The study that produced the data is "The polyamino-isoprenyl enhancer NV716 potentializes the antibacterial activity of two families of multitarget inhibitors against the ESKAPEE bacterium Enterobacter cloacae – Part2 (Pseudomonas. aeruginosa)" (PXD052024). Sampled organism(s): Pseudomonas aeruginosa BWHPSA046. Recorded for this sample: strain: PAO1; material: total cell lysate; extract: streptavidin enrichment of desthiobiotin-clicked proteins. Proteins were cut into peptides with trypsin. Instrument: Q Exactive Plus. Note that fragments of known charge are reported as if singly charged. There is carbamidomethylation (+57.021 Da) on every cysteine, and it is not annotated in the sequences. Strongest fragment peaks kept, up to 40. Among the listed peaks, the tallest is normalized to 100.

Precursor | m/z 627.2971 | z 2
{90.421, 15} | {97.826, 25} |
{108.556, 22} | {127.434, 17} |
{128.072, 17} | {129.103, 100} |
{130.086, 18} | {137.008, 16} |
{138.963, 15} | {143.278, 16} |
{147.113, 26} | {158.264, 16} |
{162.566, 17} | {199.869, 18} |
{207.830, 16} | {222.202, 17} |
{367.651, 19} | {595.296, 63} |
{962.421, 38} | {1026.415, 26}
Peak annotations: 147.113 (y1); 1026.415 (y8); 129.103 (y1-18); 130.086 (y1-17); 962.421 (y8-64); 595.296 (prec-64^2)
Best candidate: KVDSQCM(+15.99)EIK
P(correct): 60%